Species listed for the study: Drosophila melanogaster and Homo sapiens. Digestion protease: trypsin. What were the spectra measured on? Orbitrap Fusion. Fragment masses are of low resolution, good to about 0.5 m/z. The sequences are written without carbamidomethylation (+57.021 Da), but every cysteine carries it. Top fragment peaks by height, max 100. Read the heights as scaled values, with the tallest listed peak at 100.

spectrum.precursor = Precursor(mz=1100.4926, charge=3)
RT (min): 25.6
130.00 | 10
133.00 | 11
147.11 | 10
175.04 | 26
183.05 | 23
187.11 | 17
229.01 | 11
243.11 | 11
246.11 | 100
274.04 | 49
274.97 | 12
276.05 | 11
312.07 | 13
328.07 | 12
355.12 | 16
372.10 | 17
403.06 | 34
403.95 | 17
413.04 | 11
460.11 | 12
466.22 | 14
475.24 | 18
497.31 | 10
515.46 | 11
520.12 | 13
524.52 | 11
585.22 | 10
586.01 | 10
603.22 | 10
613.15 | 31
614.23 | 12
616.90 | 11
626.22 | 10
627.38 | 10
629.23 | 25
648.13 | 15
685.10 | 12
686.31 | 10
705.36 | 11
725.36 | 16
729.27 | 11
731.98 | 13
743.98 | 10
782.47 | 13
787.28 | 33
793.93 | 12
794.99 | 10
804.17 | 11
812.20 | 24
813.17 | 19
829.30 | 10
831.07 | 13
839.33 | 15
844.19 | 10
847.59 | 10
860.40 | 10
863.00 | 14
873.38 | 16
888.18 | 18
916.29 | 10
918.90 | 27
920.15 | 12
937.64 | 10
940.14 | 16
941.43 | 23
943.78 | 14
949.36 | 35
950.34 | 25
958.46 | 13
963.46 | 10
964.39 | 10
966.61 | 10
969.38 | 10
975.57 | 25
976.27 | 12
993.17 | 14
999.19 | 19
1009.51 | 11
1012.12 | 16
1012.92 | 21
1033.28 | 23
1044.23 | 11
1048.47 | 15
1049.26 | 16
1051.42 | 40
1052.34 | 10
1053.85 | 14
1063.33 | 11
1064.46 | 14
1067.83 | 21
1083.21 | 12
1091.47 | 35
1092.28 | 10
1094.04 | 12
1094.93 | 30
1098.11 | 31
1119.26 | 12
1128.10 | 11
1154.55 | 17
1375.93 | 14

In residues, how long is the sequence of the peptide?
The peptide has 29 residues.

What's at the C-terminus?
R (arginine).

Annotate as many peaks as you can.
ion	m/z
y1 +R	175.04
y2 +H	312.07
y5 +NSI	626.22
y6 +V	725.36
y8 +HS	949.36
y9 +V	1048.47
y11^2 +AI	616.90
y14^2 +TDD	782.47
y15^2 +L	839.33
y16^2 +C	918.90
y16^3	613.15
y17^2 +L	975.57
b2 +CL	274.04
b3 +E	403.06
b4 +G	460.11
a1	133.00
a2	246.11
y13^2 or y19^3	731.98
b14^2 or y7	812.20
y8 M+1	950.34

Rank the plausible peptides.
CLEGGSVQCDEDLCLTDDAIVHSVNSIHR
Assignment confidence: firm, 99%